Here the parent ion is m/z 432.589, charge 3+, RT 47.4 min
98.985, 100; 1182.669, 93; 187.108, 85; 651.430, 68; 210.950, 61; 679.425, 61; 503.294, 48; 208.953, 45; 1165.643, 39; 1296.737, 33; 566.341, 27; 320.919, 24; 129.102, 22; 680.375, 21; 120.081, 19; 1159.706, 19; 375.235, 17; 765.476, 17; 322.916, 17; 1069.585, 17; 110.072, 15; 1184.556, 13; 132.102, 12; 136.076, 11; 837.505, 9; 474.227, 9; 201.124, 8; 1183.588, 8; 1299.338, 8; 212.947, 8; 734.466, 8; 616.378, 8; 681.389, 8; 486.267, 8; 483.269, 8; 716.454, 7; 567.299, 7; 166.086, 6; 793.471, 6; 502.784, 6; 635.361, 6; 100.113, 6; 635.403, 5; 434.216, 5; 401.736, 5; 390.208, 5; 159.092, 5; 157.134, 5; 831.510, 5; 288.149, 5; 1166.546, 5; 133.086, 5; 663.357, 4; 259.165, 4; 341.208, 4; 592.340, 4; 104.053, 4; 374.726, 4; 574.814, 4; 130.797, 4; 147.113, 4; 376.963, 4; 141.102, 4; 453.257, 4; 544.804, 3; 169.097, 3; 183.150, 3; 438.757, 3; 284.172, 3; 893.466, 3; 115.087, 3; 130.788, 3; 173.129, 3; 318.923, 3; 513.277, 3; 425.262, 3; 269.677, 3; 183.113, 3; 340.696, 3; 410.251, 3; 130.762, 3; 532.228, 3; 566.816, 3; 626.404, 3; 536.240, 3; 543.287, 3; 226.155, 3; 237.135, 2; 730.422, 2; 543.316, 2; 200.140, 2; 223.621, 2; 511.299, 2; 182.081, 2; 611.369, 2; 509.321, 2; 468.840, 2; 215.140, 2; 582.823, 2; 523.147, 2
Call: LPRAQNIQSRL
Confidence in the match: very high
Modified residues: none
Elemental formula: C55H98N20O16
Theoretical neutral mass: 1294.7470 Da
Intensity explained: 25%
Bonds covered: 7 of 10
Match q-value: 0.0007
Residues whose order the peaks leave open: R3-Q5, S9-R10
Marked peaks: y1 132.102 | a2 183.150 | b6++ 340.696 | y3 375.235 | internal PRAQ 453.257 | y4-NH3 486.267 | y4 503.294 | y9++ 543.316 | b5 566.341 | internal PRAQN 567.299 | y5 616.378 | b6-NH3 663.357 | y6 730.422 | a7 765.476 | b7 793.471 | y10-NH3 1165.643 | y10 1182.669

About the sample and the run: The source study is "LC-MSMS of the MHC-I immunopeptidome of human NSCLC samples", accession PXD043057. Sampled organism(s): Homo sapiens. Experimental condition: material: lung tumor tissue; clinical group: non-small cell lung carcinoma; extract: MHC class I immunoprecipitation (W6/32), eluted peptides. Digestion: none; peptides measured without protease treatment. Data acquired on orbitrap.